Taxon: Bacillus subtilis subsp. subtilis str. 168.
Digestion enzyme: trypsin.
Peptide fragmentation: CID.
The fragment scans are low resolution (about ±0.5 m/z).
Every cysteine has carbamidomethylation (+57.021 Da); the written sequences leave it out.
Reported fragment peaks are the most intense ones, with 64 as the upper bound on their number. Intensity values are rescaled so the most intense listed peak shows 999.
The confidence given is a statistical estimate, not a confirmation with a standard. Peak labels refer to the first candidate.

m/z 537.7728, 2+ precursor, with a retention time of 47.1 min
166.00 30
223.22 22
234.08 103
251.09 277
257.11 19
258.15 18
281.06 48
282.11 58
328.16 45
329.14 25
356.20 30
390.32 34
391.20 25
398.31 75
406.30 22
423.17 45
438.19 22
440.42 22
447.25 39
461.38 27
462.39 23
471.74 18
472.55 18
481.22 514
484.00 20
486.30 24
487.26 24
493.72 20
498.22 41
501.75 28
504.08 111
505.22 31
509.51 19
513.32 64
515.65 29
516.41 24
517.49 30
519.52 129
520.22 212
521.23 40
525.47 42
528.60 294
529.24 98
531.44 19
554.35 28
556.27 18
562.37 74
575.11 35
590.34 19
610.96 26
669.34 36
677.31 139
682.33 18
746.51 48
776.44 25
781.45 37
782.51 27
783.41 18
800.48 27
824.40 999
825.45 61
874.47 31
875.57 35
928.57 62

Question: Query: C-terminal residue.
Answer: That is lysine (K).

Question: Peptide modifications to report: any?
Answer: Nope.

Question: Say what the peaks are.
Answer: y3 +MQK at 406.30, y5 +GV at 562.37, y6 +D at 677.31, y7 +F at 824.40, y8++ +H at 481.22, b2 +IH at 251.09, b3 +F at 398.31, b4 +D at 513.32, b6 +GV at 669.34, b7 +M at 800.48, b8 +Q at 928.57, a2 at 223.22, precursor-H2O++ at 528.60, y7 13C at 825.45

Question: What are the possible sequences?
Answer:
1) IHFDGVMQK (very strong)

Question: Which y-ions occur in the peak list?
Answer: y3, y5, y6, y7 and y8.

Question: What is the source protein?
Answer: Ribose import permease protein RbsC (rbsC, P36948), residues 13 to 21.

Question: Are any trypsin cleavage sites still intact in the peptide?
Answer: No.

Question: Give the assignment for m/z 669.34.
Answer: Assignment for m/z 669.34: b6, i.e. the first 6 residues (IHFDGV), charge 1+.